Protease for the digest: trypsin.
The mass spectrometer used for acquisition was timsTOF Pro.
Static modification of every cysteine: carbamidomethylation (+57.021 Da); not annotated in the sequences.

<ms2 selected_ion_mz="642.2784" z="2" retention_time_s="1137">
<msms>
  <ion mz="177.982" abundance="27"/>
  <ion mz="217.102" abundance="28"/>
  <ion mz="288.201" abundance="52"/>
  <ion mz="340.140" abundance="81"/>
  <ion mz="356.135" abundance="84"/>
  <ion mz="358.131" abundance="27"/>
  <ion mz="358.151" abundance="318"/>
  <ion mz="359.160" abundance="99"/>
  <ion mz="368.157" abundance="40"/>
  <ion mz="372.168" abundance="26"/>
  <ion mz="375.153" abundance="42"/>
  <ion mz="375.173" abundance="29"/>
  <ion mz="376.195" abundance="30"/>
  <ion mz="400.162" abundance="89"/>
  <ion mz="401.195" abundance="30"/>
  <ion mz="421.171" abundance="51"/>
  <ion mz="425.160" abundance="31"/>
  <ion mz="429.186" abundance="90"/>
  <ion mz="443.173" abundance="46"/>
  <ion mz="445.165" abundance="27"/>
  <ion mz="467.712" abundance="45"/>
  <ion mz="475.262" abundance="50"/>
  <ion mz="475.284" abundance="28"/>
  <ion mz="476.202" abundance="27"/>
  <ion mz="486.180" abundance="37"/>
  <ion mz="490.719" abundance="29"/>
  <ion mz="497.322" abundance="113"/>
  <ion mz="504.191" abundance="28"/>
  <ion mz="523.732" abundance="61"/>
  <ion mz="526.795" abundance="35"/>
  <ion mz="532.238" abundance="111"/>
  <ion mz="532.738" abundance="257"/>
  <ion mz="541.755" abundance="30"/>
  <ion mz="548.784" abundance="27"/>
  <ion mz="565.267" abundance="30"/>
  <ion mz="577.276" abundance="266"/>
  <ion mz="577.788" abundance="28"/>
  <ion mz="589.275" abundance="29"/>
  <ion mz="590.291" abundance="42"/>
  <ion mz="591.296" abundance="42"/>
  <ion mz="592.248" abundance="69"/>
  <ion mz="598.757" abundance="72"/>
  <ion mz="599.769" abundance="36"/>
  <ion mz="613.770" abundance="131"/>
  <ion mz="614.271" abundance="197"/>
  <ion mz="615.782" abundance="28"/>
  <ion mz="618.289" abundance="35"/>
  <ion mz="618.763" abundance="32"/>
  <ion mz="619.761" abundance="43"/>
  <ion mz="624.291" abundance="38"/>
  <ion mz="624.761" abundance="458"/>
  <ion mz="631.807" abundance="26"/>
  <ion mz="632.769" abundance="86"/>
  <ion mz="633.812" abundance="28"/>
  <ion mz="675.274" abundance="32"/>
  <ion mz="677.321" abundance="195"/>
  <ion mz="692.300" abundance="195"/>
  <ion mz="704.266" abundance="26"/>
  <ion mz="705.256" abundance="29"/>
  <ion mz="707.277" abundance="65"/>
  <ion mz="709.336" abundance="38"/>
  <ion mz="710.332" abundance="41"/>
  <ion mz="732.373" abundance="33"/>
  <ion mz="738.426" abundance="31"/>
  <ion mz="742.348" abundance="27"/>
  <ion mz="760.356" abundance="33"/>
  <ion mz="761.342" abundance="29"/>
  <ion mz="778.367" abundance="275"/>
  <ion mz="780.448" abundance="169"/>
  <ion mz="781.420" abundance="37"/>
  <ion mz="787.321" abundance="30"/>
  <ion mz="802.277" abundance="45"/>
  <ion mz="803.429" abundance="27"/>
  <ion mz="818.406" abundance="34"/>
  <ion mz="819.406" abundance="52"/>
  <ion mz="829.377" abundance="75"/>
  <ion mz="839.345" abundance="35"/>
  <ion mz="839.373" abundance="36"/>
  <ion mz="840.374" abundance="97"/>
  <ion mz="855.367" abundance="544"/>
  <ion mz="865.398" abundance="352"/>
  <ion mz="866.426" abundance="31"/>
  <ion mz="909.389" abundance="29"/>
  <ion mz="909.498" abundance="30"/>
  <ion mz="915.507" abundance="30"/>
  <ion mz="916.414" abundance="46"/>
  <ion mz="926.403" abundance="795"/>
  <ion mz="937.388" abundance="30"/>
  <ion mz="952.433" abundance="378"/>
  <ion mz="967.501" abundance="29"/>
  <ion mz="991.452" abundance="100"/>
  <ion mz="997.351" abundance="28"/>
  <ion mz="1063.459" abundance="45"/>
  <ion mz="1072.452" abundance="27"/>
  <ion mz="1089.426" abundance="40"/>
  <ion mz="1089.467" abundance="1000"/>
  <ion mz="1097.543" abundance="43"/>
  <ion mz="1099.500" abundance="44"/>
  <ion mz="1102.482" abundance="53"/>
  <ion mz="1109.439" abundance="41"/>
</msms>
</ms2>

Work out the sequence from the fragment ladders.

Converting the precursor at m/z 642.2784 (2+) to neutral mass gives 1282.542 Da.

y series | from C-terminus | start H2O + H+ (19.018):
y2 288.201: +269.183 = a gap that could be L/I + R
y4 577.276: +289.075 = a gap that could be C(+57.02) + E
y5 692.300: +115.024 = D
y6 855.367: +163.067 = Y
y7 926.403: +71.036 = A
y8 1089.467: +163.064 = Y
Going from the last y ion to the whole peptide (MH+): 194.08 = a gap that could be G + H

b ions in order from the N-terminus, measured from a proton (1.007):
b(n) 358.151: +357.144 = a stretch that the mass alone does not identify
b(n) 429.186: +71.035 = A
b(n) 592.248: +163.062 = Y
b(n) 707.277: +115.029 = D
b(n) 1109.439: +402.162 = a stretch that the mass alone does not identify
Step from the final b ion to the whole peptide (MH+ - H2O): 156.10 = R

Given the precursor mass, the b ion at 1109.439 and the y ion at 288.201 break bonds that are 113.08 apart: L/I

These steps get as far as <gap 194.08>YAYD<gap 289.075>LR, leaving the gaps open. Each L may be isoleucine.

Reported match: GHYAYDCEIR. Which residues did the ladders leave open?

The gap of 194.08 is GH, calculated 194.080.
The gap of 289.075 is C[+57.0215]E, calculated 289.073.
The whole peptide comes to 1282.540 Da, against 1282.542 measured.

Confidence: 99%
Interpreted peaks: 1089.467 = y8 | 926.403 = y7 | 855.367 = y6 | 358.151 = b3 | 577.276 = y4 | 614.271 = y9++ M+1 | 692.300 = y5 | 613.770 = y9++ | 429.186 = b4 | 340.140 = b3-H2O | 592.248 = b5 | 707.277 = b6 | 288.201 = y2 | 1109.439 = b9 | 675.274 = y5-NH3 | 425.160 = b7-H2O++ | 401.195 = a4 | 909.389 = y7-NH3 | 1072.452 = y8-NH3 | 372.168 = HYA internal